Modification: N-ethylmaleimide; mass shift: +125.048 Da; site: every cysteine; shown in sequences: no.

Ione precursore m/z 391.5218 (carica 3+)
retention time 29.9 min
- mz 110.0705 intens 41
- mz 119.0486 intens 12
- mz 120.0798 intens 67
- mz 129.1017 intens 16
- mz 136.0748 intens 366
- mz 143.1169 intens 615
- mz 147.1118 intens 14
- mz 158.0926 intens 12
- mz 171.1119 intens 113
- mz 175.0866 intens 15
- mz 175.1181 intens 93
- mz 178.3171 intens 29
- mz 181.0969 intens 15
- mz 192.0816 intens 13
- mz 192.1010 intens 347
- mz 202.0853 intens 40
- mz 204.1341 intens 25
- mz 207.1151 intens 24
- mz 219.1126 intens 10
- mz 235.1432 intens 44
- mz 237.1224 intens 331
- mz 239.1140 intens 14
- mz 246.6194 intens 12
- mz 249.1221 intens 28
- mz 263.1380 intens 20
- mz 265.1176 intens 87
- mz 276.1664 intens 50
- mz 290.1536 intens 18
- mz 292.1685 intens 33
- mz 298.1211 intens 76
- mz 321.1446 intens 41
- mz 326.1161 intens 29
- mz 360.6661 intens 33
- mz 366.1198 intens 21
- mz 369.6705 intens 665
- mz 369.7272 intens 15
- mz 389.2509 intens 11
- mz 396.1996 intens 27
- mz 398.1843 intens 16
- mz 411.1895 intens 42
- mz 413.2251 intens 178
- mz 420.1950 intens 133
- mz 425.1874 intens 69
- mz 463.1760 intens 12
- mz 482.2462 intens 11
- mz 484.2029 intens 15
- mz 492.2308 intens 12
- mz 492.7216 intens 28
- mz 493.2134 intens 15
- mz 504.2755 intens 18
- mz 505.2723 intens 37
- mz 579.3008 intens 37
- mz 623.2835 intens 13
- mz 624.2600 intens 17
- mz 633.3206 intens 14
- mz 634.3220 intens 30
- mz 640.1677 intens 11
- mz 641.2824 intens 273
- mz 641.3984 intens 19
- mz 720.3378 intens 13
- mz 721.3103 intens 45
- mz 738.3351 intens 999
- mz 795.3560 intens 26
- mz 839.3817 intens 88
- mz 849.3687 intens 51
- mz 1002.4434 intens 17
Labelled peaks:
  175.1181 y1 +R
  276.1664 y2 +T
  413.2251 y3 +H
  207.1151 y3^2
  641.2824 y4 +C
  321.1446 y4^2
  738.3351 y5 +P
  369.6705 y5^2
  839.3817 y6 +T
  420.1950 y6^2
  1002.4434 y7 +Y
  171.1119 b2 +AV
  158.0926 y1-17
  396.1996 y3-17
  624.2600 y4-17
  721.3103 y5-17
  360.6661 y5-18^2
  411.1895 y6-18^2
  492.7216 y7-18^2
  493.2134 y7-17^2
  143.1169 a2
  235.1432 int VY-28
  237.1224 int YT-28
  239.1140 int HT
  263.1380 int VY
  265.1176 int YT
  298.1211 int PC-28
  326.1161 int PC
  366.1198 int CH
  463.1760 int PCH
  110.0705 imm. H
  136.0748 imm. Y
Putative peptide: AVYTPCHTR, probability 99%
Chemical formula: C51H77N15O15S
Mass error: -0.7 ppm
Intensity explained: 80%
Bonds covered: 7 of 8
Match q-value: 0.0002
Order not fixed by the main ion series: A1-V2

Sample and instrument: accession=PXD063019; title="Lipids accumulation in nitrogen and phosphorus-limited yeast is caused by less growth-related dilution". The study's record names Yarrowia lipolytica and Rhodotorula toruloides. Recorded for this sample: strain: IFO0880; material: cells; method: label-free data-dependent acquisition, Orbitrap Fusion Lumos. Protein digestion was performed with trypsin. Fragmentation by HCD.